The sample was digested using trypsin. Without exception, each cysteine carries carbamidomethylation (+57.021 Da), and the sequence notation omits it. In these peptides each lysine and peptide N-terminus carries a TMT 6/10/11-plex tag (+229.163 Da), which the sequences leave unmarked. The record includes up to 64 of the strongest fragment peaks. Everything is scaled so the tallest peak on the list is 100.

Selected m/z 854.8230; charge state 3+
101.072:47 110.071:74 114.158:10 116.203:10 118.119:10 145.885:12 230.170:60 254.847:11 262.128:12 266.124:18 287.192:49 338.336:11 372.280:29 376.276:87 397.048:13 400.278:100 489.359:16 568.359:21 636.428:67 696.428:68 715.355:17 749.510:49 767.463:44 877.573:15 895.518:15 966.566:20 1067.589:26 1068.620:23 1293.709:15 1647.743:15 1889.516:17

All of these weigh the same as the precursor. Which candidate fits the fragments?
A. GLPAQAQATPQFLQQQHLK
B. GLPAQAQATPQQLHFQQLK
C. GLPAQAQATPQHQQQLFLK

GLPAQAQATPQHQQQLFLK (C). Match counts for b and y ions: 10 for A, 10 for B and 13 for C.

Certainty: very strong, 99%
What each peak is: imm. Q = 101.072 | imm. H = 110.071 | cleaved tag = 230.170 | internal QH = 266.124 | b1 = 287.192 | a2 = 372.280 | y1 = 376.276 | b2 = 400.278 | y2 = 489.359 | b4 = 568.359 | y3 = 636.428 | b5 = 696.428 | y4 = 749.510 | b6 = 767.463 | y5 = 877.573 | b7 = 895.518 | b8 = 966.566 | b9 = 1067.589